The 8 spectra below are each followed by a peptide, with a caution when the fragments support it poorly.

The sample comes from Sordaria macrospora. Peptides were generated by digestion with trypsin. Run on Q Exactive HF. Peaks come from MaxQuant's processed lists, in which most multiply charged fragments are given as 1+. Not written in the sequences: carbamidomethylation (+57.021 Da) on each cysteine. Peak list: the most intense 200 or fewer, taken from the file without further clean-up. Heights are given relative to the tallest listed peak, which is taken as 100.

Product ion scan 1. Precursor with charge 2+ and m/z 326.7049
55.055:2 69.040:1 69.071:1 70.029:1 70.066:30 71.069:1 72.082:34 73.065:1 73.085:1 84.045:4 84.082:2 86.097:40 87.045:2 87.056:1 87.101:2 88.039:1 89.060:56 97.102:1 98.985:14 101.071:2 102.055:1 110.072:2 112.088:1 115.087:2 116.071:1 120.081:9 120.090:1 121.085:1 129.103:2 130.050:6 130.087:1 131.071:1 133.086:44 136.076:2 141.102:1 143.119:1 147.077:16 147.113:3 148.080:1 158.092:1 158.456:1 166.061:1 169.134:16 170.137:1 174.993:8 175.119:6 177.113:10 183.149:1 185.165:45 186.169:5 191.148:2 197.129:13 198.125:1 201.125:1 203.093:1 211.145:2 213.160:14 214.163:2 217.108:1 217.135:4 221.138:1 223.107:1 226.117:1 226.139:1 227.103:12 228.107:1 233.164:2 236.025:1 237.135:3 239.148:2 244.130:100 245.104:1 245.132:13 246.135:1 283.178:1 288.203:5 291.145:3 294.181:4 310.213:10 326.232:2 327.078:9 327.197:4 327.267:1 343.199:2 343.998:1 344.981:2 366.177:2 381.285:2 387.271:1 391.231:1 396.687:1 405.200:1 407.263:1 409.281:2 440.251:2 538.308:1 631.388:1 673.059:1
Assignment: no peptide assigned

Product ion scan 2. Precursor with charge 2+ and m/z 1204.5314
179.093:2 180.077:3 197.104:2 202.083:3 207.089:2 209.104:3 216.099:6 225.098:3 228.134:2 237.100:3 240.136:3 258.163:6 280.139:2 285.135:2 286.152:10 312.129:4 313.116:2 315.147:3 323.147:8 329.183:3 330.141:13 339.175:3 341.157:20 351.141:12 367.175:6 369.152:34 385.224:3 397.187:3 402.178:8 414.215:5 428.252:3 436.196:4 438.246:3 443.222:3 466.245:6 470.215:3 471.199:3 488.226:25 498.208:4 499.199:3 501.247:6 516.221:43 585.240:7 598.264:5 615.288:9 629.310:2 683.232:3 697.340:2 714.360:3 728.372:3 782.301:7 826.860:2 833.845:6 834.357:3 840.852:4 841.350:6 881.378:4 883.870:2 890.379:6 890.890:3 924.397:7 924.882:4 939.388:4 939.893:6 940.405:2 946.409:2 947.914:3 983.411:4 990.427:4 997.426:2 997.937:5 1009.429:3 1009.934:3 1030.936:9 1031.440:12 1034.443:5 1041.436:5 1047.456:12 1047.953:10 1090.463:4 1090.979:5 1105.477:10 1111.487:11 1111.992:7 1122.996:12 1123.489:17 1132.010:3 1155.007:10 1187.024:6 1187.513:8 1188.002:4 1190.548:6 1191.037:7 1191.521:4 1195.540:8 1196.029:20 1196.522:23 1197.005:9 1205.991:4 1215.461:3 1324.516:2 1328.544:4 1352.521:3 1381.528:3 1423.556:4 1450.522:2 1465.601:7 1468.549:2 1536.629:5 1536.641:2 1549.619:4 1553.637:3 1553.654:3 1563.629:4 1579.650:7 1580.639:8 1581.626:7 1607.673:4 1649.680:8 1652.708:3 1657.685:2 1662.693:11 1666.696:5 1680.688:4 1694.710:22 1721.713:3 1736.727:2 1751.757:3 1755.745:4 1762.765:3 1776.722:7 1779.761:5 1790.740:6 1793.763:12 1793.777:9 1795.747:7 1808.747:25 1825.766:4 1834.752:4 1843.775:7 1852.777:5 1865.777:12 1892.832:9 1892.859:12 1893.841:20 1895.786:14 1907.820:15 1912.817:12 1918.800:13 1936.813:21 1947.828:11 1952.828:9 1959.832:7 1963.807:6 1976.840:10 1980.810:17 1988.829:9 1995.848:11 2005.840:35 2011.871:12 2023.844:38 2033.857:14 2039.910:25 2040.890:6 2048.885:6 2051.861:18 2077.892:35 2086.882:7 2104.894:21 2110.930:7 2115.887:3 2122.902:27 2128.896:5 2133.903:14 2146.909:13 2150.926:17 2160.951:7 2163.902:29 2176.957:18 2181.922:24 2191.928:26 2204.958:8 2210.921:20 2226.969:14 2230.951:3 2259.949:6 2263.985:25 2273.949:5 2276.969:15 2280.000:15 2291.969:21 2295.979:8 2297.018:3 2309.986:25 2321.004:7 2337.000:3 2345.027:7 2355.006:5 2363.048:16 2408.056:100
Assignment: unassigned

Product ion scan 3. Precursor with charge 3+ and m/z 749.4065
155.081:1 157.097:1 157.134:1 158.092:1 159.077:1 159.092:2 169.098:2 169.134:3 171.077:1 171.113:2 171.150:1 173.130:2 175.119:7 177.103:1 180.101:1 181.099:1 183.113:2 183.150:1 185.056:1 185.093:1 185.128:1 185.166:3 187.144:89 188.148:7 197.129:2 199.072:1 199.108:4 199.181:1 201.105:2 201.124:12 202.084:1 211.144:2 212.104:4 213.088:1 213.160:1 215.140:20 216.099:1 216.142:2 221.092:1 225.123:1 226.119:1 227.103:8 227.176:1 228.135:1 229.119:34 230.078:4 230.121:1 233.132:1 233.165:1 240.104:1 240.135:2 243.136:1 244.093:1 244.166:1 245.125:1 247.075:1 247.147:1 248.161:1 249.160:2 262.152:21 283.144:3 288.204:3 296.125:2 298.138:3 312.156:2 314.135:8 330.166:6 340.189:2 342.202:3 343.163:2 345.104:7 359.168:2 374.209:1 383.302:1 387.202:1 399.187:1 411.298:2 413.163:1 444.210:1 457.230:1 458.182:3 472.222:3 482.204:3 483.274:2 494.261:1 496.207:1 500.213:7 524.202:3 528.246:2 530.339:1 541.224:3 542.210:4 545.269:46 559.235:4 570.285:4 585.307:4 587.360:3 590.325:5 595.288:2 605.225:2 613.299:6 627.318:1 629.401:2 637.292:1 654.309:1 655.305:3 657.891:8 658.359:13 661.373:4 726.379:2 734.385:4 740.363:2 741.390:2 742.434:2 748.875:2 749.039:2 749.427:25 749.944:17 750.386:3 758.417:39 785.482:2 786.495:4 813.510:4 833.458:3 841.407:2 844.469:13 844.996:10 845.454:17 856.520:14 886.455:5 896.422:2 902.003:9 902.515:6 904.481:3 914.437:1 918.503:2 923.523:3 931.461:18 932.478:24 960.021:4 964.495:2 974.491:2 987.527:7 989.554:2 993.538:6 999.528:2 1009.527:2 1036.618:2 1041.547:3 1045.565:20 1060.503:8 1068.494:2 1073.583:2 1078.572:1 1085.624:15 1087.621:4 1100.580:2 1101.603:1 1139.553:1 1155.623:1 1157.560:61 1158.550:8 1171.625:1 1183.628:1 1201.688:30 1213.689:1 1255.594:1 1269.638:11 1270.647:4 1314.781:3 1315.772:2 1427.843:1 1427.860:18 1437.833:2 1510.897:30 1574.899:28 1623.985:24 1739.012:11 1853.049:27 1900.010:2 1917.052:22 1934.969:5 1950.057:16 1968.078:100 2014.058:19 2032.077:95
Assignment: no peptide assigned

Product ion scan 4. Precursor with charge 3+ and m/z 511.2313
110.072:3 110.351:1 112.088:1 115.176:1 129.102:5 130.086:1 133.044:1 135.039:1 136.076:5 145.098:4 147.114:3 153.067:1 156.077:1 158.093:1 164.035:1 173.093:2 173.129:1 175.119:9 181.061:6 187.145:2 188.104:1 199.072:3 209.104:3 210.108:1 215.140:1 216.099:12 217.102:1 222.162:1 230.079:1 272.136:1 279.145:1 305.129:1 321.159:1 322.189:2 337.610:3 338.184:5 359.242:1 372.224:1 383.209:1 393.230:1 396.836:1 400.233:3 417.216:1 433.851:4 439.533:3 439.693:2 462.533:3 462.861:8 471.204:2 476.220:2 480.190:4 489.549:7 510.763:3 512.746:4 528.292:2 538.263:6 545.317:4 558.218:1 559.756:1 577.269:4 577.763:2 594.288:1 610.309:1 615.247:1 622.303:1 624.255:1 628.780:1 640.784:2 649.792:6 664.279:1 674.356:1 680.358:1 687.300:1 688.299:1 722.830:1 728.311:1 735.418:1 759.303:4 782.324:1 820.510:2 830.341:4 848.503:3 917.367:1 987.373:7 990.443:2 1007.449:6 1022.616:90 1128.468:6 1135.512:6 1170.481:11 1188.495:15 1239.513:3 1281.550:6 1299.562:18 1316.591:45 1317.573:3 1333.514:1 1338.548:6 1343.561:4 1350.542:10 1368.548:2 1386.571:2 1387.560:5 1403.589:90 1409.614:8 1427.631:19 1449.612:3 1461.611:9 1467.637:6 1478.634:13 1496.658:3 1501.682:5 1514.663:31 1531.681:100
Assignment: no confident match

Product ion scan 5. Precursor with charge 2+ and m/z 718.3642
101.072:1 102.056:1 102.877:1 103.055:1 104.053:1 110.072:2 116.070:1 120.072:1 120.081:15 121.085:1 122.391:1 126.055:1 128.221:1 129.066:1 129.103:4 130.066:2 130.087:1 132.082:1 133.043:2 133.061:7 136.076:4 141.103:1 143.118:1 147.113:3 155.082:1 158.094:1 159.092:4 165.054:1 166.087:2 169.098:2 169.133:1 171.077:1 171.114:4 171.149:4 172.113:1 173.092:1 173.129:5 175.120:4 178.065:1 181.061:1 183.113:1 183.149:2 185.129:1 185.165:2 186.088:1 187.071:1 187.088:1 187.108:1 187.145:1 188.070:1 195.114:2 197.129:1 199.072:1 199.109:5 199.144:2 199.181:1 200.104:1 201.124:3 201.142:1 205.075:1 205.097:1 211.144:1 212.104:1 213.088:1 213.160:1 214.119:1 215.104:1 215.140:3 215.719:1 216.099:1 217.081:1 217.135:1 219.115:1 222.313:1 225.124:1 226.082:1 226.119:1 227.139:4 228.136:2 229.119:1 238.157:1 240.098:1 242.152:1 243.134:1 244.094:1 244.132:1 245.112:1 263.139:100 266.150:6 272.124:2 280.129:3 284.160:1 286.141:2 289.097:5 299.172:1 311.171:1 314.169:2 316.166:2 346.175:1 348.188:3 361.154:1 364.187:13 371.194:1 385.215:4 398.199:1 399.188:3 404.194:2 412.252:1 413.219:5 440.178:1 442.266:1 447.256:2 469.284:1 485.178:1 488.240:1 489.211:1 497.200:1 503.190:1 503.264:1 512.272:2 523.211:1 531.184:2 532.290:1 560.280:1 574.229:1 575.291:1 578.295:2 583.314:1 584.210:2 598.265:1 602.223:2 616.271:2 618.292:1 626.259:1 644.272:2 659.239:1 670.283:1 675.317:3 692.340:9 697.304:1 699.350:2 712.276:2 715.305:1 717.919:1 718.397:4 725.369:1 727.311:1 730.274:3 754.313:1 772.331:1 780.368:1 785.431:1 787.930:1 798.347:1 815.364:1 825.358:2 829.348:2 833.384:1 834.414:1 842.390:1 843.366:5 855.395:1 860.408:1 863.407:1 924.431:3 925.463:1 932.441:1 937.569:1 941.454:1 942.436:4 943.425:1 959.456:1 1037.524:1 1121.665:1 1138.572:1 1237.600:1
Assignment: none found

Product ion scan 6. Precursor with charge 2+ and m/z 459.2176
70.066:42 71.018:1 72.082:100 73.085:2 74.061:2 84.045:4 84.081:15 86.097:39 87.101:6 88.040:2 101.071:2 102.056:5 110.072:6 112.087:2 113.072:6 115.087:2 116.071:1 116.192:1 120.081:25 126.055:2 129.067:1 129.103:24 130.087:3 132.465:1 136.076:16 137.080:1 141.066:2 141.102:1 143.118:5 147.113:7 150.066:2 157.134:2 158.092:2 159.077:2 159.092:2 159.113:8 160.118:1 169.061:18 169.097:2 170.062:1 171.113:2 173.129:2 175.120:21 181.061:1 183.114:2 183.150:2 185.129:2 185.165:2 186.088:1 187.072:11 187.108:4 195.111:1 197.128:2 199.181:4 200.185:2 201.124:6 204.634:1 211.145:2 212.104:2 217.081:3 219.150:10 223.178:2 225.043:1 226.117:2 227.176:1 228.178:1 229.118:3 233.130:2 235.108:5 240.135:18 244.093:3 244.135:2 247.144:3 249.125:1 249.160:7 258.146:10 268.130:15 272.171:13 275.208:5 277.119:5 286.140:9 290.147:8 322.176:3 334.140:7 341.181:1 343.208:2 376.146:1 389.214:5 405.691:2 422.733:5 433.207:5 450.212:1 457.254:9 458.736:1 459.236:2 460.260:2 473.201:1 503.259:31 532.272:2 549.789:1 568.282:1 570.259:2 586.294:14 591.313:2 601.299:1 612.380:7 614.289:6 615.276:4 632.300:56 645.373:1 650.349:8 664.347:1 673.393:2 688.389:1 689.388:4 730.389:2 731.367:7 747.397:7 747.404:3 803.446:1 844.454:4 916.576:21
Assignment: unassigned

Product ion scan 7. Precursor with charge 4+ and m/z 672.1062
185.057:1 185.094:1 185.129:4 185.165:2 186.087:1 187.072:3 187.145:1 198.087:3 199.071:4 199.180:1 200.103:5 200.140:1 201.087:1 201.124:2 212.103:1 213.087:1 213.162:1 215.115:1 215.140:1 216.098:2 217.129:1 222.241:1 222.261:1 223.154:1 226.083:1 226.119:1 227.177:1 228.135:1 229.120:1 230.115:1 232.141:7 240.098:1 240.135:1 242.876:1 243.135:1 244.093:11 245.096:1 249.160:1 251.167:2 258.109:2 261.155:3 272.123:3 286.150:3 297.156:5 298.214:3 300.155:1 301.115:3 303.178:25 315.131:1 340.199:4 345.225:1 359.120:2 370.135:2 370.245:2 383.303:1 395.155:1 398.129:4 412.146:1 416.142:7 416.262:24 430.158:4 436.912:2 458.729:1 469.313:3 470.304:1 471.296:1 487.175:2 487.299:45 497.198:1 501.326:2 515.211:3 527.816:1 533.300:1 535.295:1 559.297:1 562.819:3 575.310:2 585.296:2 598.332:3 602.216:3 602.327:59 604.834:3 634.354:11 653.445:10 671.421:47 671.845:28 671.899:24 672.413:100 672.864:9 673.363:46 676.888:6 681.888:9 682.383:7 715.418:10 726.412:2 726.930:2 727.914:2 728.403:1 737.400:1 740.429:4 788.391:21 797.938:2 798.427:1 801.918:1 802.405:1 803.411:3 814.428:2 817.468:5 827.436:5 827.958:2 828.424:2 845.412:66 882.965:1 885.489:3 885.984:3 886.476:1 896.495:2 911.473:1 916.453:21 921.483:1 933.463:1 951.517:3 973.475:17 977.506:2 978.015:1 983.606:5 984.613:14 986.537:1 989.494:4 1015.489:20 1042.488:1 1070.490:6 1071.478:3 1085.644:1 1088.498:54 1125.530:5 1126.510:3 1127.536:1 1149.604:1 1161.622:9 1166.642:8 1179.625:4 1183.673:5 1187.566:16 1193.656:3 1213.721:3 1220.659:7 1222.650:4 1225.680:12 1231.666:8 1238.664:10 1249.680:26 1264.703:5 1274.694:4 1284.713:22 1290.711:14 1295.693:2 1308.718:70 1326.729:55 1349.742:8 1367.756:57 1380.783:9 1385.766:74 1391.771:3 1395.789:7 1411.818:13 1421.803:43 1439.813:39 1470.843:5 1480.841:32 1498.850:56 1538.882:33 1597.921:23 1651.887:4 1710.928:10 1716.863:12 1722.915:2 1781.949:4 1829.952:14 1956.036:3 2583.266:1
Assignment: none found

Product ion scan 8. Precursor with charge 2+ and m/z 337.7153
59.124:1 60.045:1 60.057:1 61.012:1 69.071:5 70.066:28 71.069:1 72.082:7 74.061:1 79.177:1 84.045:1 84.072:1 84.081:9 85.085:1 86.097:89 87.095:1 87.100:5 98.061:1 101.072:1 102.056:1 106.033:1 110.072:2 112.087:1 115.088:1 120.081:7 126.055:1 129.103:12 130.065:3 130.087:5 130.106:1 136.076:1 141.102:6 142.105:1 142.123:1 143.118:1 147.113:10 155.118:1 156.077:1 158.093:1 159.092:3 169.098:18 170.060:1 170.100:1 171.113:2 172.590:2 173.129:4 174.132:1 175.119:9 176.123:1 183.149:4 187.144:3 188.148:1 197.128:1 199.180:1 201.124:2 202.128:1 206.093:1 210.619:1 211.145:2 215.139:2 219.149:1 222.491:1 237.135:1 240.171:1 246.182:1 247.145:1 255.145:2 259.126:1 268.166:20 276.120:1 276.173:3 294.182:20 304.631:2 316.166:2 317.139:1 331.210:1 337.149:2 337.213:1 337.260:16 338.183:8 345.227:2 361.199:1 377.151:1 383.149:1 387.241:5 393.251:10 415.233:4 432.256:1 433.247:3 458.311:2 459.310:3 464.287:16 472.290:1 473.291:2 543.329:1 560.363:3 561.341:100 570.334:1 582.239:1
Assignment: unassigned